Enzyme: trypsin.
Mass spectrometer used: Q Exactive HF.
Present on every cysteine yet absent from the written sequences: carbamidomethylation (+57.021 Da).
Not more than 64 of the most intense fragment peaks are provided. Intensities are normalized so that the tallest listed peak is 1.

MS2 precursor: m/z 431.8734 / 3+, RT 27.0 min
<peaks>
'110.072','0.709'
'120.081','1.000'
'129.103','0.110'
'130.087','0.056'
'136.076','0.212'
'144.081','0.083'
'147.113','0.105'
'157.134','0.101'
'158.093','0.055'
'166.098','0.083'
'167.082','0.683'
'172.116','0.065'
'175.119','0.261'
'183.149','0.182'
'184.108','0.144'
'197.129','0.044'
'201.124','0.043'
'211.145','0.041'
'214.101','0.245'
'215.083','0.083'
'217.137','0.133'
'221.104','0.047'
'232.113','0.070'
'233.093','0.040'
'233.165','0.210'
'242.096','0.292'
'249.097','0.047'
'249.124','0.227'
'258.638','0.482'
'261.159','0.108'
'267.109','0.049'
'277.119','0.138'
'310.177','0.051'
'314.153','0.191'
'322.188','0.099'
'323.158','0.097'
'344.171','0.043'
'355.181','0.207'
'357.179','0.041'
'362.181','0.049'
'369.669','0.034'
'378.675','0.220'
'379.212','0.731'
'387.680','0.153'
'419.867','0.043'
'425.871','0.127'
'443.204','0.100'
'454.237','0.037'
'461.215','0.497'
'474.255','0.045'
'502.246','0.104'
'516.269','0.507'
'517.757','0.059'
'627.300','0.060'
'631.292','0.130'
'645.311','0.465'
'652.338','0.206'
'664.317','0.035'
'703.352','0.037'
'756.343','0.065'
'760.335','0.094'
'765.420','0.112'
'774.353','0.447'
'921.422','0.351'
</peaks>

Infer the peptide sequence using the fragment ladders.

Charge 3+ and m/z 431.8734 put the neutral mass of the precursor at 1292.598 Da.

y ladder, read from the C-terminal end, beginning with water plus a proton (19.018):
y1 175.119: +156.101 = R
y2 322.188: +147.069 = F
y3 379.212: +57.024 = G
y4 516.269: +137.057 = H
y5 645.311: +129.042 = E
y6 774.353: +129.042 = E
y7 921.422: +147.069 = F
Final y -> MH+: 372.18 = an open gap

What the steps support is (372.18 Da)FEEHGFR; they leave the rest open.

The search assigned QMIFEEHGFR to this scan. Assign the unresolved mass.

372.18 = QMI (calculated 372.183)
The peptide's calculated mass is 1292.597 Da.

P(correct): 0.99
Marked peaks:
immonium F: 120.081
y3: 379.212
immonium H: 110.072
y4: 516.269
y7^2: 461.215
y4^2: 258.638
y5: 645.311
y6: 774.353
y7: 921.422
b2-H2O: 242.096
y1: 175.119
int. FE-CO: 249.124
y6-H2O^2: 378.675
int. IF-CO: 233.165
b3-H2O: 355.181
y5-H2O^2: 314.153
y6^2: 387.680
int. FE: 277.119
b5-H2O: 631.292
parent-H2O^3: 425.871
int. IF: 261.159
b4-H2O: 502.246
y2: 322.188
y5^2: 323.158
b6-H2O: 760.335
a2: 232.113
y6-H2O: 756.343
y5-H2O: 627.300
y8^2: 517.757
y1-NH3: 158.093
int. EH: 267.109
y3-NH3: 362.181
int. EH-H2O: 249.097